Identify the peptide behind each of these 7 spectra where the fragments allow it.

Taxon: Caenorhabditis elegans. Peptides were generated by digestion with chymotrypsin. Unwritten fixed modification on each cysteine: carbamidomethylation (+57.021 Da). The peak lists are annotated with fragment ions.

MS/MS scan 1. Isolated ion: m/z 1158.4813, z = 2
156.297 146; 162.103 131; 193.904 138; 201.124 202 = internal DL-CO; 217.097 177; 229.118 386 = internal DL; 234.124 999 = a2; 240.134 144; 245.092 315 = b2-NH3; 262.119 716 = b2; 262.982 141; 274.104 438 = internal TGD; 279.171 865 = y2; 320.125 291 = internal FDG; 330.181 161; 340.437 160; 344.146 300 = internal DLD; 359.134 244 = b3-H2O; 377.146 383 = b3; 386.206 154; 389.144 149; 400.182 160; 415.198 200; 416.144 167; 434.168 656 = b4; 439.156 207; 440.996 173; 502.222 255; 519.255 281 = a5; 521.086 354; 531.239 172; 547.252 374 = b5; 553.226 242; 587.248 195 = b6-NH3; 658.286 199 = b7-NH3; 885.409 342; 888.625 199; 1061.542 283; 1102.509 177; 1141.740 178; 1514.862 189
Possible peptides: {"NFDGIGAGDDGSNN[Deamidated]GGSTGDLDFL": 0.50, "NFDGIGAGDDGSN[Deamidated]NGGSTGDLDFL": 0.10}
Observed mass: 2314.948 Da

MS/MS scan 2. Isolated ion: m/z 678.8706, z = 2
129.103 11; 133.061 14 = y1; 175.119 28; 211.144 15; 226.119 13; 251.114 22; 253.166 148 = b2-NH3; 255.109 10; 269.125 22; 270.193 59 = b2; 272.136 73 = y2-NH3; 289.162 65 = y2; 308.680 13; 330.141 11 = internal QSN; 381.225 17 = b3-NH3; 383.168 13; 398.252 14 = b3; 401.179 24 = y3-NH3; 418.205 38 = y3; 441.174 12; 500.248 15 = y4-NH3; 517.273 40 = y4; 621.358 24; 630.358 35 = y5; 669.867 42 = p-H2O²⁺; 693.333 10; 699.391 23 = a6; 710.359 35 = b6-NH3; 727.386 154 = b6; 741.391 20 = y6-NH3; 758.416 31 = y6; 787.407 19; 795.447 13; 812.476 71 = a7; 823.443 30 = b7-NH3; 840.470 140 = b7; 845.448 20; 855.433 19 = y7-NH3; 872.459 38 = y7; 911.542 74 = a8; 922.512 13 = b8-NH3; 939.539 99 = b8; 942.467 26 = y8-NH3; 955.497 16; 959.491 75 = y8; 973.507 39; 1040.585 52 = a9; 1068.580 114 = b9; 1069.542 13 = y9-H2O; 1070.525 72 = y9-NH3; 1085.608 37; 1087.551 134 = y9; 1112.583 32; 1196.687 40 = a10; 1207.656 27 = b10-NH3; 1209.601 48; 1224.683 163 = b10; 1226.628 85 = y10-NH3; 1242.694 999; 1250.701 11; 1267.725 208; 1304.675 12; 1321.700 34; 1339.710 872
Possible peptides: {"LRQSNQLVERN": 0.99}
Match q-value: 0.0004; Observed mass: 1355.727 Da; Termini: one end was not made by the enzyme

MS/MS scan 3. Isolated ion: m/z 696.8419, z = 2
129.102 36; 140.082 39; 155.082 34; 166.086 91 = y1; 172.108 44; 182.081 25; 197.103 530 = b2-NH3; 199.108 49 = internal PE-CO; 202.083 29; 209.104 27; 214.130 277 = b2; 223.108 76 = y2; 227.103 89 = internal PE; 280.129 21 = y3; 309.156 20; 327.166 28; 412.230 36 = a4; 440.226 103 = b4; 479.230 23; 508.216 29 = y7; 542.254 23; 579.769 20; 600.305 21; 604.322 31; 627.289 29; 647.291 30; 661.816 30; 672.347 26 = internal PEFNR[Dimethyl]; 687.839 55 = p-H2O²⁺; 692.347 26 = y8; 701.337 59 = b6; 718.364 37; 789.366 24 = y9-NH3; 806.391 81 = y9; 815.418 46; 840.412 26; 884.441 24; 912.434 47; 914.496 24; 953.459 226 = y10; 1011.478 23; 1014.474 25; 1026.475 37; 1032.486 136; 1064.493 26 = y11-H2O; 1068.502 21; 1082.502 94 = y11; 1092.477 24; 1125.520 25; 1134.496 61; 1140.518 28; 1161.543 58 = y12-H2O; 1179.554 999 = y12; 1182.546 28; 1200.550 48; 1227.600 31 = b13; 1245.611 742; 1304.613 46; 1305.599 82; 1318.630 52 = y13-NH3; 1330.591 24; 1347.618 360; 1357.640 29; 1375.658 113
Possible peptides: {"GRPEFNR[Dimethyl]GGGGGGF": 0.25}
Observed mass: 1391.669 Da

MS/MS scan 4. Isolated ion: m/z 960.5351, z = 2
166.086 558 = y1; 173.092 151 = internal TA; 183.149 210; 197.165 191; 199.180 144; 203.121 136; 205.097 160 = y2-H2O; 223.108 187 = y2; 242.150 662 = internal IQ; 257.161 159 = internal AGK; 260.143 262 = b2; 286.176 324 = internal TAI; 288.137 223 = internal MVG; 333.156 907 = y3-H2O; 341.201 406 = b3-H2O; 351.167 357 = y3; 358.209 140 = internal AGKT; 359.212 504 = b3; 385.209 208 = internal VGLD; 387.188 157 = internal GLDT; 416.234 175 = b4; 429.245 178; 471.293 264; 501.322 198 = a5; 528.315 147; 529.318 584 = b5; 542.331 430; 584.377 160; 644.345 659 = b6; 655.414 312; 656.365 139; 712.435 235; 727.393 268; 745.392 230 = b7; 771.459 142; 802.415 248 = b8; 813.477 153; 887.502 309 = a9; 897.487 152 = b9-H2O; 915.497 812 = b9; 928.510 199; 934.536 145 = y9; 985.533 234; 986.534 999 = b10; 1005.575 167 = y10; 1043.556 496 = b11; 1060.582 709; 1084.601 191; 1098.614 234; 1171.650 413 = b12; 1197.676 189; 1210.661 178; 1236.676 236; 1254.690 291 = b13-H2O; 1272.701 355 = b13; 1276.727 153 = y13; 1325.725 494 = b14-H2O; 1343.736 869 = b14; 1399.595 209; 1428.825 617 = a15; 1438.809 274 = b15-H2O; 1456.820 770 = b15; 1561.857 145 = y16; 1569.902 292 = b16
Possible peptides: {"KMVGLDTGLAGKTAIIQGF": 0.99}
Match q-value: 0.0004; Observed mass: 1919.056 Da; Termini: one end was not made by the enzyme

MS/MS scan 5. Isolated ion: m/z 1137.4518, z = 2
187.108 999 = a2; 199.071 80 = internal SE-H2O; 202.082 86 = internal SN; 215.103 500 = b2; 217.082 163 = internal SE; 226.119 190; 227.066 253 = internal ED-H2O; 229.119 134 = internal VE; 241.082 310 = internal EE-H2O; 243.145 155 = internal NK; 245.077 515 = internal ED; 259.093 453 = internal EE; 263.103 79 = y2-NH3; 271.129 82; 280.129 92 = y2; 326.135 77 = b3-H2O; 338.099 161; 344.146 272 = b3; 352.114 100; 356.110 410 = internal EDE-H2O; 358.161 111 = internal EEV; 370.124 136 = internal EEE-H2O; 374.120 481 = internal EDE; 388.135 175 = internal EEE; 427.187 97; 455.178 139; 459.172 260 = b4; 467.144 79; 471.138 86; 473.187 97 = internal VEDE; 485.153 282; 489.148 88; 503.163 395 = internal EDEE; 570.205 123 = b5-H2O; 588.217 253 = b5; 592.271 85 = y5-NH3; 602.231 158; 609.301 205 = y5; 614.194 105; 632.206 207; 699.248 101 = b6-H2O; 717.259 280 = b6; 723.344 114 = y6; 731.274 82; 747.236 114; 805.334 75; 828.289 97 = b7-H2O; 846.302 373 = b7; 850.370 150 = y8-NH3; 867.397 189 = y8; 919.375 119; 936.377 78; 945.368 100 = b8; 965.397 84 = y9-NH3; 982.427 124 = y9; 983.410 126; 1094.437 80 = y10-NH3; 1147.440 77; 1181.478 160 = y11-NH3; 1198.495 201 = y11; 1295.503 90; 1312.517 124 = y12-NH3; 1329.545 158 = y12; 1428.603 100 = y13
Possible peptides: {"DVEDEEEVMSEN[Deamidated]GSNKSNNF": 0.98}
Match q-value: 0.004; Observed mass: 2272.889 Da

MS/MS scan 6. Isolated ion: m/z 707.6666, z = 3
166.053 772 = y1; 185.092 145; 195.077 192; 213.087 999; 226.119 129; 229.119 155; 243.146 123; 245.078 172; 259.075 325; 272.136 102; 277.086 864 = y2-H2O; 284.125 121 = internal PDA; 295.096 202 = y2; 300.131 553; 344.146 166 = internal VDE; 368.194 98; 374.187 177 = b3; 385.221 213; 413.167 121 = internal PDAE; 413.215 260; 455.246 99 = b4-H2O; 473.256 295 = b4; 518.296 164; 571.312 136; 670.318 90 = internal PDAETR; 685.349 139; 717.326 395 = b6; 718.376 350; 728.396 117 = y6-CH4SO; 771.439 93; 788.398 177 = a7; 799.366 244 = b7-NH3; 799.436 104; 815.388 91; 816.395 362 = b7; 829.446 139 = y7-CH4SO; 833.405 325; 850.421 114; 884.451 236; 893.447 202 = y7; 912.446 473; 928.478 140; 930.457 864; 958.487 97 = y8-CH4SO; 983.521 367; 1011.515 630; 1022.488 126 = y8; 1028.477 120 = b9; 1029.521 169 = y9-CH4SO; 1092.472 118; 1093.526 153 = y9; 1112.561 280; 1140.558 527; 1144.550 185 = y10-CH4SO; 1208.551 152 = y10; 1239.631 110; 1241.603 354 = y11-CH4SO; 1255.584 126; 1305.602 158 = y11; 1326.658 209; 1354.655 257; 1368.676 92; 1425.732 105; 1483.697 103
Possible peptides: {"MNKVDEVPDAETRELVEM[Oxidation]": 0.99}
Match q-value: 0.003; Observed mass: 2119.978 Da; Termini: one end was not made by the enzyme

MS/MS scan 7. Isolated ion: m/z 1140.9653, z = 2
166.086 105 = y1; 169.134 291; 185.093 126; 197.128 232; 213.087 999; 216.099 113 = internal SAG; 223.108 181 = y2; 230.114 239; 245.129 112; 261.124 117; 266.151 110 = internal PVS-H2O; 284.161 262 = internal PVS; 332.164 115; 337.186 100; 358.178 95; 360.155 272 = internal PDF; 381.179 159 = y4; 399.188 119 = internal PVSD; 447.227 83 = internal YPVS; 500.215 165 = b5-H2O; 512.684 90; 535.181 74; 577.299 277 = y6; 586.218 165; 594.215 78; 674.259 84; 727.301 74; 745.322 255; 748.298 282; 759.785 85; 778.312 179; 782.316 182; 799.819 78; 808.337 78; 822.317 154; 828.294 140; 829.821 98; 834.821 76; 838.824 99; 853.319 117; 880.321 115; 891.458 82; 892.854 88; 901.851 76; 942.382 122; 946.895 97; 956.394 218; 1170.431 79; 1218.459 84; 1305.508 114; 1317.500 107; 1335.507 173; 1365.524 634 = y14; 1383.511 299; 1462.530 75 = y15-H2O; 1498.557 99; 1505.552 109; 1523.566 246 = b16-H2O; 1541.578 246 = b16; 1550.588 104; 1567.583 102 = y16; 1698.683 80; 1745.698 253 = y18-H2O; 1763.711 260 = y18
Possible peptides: {"GTPDFPVSDGPSGSSDYPVSAGF, carrying a calcium ion in place of two protons (+37.947 Da) at an undetermined site": 0.40}
Observed mass: 2279.916 Da